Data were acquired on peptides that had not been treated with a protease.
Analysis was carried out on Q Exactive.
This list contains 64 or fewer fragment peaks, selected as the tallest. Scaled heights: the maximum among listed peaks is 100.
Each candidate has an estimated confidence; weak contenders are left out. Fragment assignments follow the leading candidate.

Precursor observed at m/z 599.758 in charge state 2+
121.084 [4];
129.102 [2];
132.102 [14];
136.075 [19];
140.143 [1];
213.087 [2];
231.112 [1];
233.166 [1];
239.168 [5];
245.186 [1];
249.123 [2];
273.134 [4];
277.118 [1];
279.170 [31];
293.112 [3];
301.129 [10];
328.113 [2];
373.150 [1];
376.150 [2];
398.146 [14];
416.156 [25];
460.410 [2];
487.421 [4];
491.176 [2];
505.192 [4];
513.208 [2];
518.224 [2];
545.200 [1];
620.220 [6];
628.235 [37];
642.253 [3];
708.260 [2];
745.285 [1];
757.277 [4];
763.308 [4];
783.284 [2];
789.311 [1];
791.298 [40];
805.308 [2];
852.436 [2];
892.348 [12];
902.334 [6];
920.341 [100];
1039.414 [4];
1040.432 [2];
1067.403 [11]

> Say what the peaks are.
mz,ion
132.10,y1
279.17,y2
301.13,b2
416.16,b3
513.21,b4
628.24,b5
791.30,b6
920.34,b7
1067.40,b8
398.15,b3-H2O
902.33,b7-H2O
273.13,a2
763.31,a6
892.35,a7
1039.41,a8
213.09,int(DP)
249.12,int(EF-CO)
277.12,int(EF)
293.11,int(YE)
328.11,int(DPD)
376.15,int(YDP)
491.18,int(YDPD)
505.19,int(PDYE)
136.08,Y immonium

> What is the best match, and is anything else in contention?
HYDPDYEFL (almost certain, 99%)

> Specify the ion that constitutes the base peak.
At m/z 920.341: b7, corresponding to the first 7 residues (HYDPDYE), charge 1+.

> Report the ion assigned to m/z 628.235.
Identity of m/z 628.235: b5 - the first 5 residues (HYDPD), charge 1+.

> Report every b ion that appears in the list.
b2, b3, b4, b5, b6, b7 and b8.

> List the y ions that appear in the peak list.
y1 and y2.